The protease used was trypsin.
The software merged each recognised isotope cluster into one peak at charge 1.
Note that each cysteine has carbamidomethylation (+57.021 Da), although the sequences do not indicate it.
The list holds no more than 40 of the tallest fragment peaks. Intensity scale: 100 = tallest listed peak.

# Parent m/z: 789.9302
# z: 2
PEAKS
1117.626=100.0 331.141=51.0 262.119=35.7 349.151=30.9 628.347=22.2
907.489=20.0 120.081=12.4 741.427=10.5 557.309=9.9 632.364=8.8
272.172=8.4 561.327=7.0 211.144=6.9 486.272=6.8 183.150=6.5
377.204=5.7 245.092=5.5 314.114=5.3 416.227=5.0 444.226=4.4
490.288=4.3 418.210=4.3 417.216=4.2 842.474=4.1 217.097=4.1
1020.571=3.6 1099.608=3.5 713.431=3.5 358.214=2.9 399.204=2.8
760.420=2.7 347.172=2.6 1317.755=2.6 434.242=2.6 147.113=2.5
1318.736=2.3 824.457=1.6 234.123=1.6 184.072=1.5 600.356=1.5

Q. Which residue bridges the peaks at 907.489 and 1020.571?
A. A residue mass of 113.084, that of leucine or isoleucine (L/I), matches the observed gap of 113.082.

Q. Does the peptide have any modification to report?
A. No, nothing to report.

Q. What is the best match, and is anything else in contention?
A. FNSIPIFQAAITEK
Confidence: confident, 99%

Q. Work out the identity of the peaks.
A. 147.113 y(1), 377.204 y(3), 490.288 y(4), 561.327 y(5), 632.364 y(6), 760.420 y(7), 907.489 y(8), 1020.571 y(9), 1117.626 y(10), 1317.755 y(12), 262.119 b(2), 349.151 b(3), 1099.608 y(10)-H2O, 245.092 b(2)-NH3, 331.141 b(3)-H2O, 444.226 b(4)-H2O, 234.123 a(2), 183.150 internal-IP-CO, 211.144 internal-IP, 347.172 internal-FQA, 358.214 internal-PIF, 418.210 internal-FQAA, 486.272 internal-PIFQ, 557.309 internal-PIFQA, 628.347 internal-PIFQAA, 120.081 immonium F

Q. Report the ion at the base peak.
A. It is y(10) at m/z 1117.626: the last 10 residues (PIFQAAITEK), charge 1+.

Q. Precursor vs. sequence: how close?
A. The expected m/z is 789.9299, making the error +0.3 ppm.

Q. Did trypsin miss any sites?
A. It has none.